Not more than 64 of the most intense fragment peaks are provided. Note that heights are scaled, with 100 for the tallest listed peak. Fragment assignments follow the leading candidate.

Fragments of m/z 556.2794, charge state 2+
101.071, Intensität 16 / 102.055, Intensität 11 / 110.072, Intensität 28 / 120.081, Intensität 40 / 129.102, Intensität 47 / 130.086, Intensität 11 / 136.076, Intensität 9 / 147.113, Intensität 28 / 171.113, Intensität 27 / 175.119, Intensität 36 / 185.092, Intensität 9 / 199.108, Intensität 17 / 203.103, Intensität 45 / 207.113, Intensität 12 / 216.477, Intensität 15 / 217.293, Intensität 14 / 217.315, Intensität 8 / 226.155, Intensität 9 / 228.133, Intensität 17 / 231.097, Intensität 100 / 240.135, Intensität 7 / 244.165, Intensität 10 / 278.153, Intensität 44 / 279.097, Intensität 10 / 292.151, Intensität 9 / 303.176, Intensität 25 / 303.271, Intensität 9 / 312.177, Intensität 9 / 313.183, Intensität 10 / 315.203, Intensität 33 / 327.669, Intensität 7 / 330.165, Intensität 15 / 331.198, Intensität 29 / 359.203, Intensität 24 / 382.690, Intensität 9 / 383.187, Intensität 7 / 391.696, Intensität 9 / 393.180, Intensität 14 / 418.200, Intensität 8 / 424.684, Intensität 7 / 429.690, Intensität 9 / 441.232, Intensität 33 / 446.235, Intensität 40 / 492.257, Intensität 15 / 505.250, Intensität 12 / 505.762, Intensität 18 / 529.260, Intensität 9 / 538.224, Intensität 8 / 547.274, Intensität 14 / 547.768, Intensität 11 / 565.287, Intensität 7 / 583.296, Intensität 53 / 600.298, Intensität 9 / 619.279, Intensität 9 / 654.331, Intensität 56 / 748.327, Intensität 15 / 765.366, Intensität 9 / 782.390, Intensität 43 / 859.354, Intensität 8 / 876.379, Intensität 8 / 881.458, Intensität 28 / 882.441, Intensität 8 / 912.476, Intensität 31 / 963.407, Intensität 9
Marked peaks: y1 +R at 175.12, y3 +PS at 359.20, y4 +S at 446.24, y5 +H at 583.30, y5++ at 292.15, y6 +A at 654.33, y6++ at 327.67, y7 +Q at 782.39, y7++ at 391.70, y8 +V at 881.46, y8++ at 441.23, b2 +TE at 231.10, b3 +V at 330.17, b5 +QA at 529.26, y5-H2O at 565.29, y7-NH3 at 765.37, y7-H2O++ at 382.69, y7-NH3++ at 383.19, a2 at 203.10, p-H2O++ at 547.27, p-NH3++ at 547.77, int. SP at 185.09, int. VQ at 228.13, imm. Q at 101.07, imm. E at 102.06, imm. H at 110.07
Peptide: TEVQAHSPSR
Probability correct: 0.99
Modified residues: none | Elemental formula: C45H74N16O17 | Theoretical neutral mass: 1110.5418 Da | Share of listed intensity explained: 51% | Source protein: Microtubule-associated protein 2 (MAP2, P11137) | Protein positions: 1474-1483 | Neutral mass: 1110.544 Da

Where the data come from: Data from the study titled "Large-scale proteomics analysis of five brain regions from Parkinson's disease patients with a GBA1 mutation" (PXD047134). Organism(s): Homo sapiens. Conditions of this sample: material: brain tissue; clinical group: idiopathic Parkinson's disease. Peptides were produced with trypsin as the protease. Instrument: Q Exactive HF (fragmentation by HCD).